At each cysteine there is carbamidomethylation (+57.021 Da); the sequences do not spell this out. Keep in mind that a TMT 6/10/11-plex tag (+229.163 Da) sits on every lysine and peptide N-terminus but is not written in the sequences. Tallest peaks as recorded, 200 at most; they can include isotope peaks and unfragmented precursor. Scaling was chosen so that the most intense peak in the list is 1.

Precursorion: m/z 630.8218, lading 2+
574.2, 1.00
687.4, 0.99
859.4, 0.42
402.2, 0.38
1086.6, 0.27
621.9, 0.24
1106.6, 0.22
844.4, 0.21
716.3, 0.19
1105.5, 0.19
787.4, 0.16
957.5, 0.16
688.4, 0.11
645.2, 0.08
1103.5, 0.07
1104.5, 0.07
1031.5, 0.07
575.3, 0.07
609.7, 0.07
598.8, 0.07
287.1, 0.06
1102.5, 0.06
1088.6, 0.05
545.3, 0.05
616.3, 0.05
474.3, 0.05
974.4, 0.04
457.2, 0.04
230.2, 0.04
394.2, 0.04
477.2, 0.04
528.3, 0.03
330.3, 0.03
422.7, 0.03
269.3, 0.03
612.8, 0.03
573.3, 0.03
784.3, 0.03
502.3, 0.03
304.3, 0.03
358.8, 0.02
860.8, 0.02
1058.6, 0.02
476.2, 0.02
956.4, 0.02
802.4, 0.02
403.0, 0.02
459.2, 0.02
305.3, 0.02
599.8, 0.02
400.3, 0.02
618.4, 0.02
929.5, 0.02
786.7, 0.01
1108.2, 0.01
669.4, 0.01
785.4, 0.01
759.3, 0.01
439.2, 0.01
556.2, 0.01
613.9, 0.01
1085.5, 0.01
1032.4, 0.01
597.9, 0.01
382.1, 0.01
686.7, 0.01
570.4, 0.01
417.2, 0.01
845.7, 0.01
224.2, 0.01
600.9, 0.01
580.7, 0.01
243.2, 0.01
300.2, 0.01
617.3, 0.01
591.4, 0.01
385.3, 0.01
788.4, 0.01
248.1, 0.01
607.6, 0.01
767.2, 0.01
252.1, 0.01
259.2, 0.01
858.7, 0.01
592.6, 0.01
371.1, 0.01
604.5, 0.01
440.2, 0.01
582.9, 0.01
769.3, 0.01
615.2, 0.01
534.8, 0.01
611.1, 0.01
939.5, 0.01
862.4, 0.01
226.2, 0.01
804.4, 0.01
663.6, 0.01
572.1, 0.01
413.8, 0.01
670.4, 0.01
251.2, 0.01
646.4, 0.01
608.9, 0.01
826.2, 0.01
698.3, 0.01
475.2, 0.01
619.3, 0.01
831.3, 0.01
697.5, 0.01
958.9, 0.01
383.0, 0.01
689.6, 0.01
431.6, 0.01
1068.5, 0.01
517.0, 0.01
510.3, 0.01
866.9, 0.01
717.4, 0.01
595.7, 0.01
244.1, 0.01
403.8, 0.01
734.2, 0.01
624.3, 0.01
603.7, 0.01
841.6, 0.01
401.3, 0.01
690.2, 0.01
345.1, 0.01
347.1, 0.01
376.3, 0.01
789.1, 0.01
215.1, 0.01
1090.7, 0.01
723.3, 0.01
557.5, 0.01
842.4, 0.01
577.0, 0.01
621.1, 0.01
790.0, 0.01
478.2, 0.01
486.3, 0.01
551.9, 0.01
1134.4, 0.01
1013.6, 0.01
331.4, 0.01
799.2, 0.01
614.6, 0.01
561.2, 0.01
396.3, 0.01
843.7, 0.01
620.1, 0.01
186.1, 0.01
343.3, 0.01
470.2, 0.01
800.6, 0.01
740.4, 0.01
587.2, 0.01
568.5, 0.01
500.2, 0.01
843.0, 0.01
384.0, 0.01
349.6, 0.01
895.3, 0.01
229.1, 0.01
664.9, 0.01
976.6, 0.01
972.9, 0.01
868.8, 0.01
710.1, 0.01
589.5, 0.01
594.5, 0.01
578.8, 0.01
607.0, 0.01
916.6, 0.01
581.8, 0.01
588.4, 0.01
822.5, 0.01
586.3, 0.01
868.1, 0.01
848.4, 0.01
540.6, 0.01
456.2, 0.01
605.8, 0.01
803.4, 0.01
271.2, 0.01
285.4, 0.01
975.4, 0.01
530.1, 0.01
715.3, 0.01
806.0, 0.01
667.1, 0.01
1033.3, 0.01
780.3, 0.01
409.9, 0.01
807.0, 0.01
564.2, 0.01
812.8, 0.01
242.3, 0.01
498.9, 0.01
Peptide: GDGDAAAGLER, probability 0.99
Formula: C48[13C]4H86N15[15N]O20; Error: -1.5 ppm; Bonds covered: 9 of 10; Source protein: Apoptosis antagonizing transcription factor (PAPYR_9631, A0ABQ8U7U8); Location: 360-370; Taxon: Paratrimastix pyriformis; Order not shown by the fragments: G3-D4
Fragment annotation: [(304.3, "y2"), (402.2, "b2"), (457.2, "y4-NH3"), (474.3, "y4"), (475.2, "y4 isotope"), (528.3, "y5-NH3"), (545.3, "y5"), (574.2, "b4"), (575.3, "b4 isotope"), (616.3, "y6"), (617.3, "y6 isotope"), (621.9, "parent-H2O 2+"), (645.2, "b5"), (646.4, "b5 isotope"), (687.4, "y7"), (688.4, "y7 isotope"), (716.3, "b6"), (717.4, "b6 isotope"), (784.3, "y8-H2O"), (785.4, "y8-H2O isotope"), (787.4, "b7"), (788.4, "b7 isotope"), (844.4, "b8"), (859.4, "y9"), (957.5, "b9"), (974.4, "y10"), (975.4, "y10 isotope"), (1058.6, "a10"), (1086.6, "b10")]

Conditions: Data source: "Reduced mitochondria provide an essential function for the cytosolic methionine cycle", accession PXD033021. The sample was taken from Paratrimastix pyriformis. Sample conditions: material: cells; tmt channels: differential centrifugation subcellular fractions (LOPIT). Peptides were produced with trypsin as the protease. Fragmentation was carried out by CID, with Orbitrap Fusion as the instrument. Fragment tolerance: 0.5 m/z.